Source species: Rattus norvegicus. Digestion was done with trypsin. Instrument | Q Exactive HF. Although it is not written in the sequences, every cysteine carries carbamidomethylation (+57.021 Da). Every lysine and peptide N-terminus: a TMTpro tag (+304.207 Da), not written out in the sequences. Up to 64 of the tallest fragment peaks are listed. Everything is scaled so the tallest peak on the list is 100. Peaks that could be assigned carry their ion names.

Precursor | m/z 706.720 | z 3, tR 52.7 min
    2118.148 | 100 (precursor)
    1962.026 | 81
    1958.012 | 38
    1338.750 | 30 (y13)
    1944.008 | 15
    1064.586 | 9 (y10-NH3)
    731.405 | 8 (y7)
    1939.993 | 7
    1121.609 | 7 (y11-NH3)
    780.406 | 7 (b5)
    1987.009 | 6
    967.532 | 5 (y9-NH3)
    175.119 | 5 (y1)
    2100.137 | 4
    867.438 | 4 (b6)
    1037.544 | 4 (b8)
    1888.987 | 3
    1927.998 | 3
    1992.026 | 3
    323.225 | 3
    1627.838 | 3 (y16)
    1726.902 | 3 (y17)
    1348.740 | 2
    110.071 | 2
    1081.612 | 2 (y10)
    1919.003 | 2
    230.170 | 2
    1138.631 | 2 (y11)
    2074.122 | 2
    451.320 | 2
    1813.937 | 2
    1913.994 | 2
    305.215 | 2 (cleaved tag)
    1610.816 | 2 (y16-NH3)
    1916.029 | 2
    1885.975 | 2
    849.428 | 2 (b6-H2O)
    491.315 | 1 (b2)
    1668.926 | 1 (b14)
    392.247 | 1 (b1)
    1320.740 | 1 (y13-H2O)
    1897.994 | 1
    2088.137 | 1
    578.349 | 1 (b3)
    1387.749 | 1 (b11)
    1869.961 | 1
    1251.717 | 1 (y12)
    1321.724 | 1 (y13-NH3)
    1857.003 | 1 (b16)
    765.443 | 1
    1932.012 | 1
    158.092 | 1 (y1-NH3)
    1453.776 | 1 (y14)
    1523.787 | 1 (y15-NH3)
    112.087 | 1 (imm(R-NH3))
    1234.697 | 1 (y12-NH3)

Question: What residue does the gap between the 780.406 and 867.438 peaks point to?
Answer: The residue mass of serine (S) is 87.032, which matches the gap of 87.032.

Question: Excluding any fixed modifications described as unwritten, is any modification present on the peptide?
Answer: Modifications to report: none.

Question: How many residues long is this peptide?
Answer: 18 residues long.

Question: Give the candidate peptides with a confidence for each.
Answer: SVSSDSLGPPRPALTSSR
Reliability: secure

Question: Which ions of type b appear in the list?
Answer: b1, b2, b3, b5, b6, b8, b11, b14 and b16.